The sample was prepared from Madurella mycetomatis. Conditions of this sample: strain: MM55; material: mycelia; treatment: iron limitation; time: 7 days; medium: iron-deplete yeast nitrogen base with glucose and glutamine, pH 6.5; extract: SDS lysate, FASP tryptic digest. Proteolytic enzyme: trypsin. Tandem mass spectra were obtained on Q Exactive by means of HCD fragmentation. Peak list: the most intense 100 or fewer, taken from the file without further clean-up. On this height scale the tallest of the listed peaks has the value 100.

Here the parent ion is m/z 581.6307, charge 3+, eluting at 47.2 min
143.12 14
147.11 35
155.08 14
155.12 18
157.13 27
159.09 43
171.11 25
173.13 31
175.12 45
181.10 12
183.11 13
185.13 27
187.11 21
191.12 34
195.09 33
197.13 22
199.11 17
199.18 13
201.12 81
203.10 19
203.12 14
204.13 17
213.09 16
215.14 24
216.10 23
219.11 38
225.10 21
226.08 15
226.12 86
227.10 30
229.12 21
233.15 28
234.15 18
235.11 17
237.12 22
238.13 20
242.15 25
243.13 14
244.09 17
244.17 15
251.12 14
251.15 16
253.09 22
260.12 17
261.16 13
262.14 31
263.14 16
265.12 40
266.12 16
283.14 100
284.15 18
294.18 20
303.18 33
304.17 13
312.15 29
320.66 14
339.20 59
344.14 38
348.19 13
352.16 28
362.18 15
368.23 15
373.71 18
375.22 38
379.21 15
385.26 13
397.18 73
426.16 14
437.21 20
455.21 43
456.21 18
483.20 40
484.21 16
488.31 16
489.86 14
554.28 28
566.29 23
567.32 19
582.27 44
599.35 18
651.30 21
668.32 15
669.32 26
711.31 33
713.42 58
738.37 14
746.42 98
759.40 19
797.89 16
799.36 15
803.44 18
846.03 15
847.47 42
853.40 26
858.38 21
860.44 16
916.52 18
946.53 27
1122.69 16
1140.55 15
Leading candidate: MVDHVEFATPQIIDK
Match confidence: good
PTMs: none | Precursor mass error: -0.4 ppm | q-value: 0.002 | Protein's organism: Madurella mycetomatis | Neutral mass: 1741.870 Da | Order taken from the database: M1-H4, V5-E6, A8-T9, P10-Q11
Matched peaks: y6 (713.42) | a4 (455.21) | b4 (483.20) | y3 (375.22) | y1 (147.11) | b6 (711.31) | y2 (262.14) | b7 (858.38) | y5-NH3 (599.35) | a4 13C (456.21) | y14-NH3++ (797.89) | b4 13C (484.21) | y4 (488.31) | a2 (203.12)